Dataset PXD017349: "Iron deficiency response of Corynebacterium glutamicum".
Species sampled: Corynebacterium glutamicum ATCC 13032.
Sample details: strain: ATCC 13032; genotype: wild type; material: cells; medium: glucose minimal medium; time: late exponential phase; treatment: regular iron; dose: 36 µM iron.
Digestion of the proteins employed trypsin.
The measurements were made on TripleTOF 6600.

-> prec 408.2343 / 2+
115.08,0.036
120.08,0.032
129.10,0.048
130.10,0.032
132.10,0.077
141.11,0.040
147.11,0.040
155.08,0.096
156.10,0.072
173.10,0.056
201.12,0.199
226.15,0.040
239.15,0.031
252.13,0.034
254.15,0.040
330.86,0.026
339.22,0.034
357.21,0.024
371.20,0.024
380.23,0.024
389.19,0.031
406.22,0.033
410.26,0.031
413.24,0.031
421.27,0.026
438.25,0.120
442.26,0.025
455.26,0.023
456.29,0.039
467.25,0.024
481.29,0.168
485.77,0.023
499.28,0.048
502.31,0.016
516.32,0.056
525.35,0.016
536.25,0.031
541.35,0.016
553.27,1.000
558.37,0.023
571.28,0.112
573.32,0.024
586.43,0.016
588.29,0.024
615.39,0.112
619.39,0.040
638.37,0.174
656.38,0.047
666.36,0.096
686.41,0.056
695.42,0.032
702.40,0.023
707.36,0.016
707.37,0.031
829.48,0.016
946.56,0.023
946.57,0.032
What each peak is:
m/z 132.10: y1+
m/z 438.25: b4-H2O+
m/z 499.28: y4-NH3+
m/z 516.32: y4+
m/z 553.27: b5-H2O+
m/z 571.28: b5+
m/z 615.39: y5+
m/z 666.36: b6-H2O+
m/z 686.41: y6+
Peptide call: EAVRDLL (confidence 99%)
Modifications: none
Theoretical neutral mass: 814.4549 Da
Error: -1.0 ppm
Share of listed intensity explained: 46%
Source protein: Malate dehydrogenase (mdh, Q8NN33)
Protein's organism: Corynebacterium glutamicum
Residues the ladder does not order: R4-D5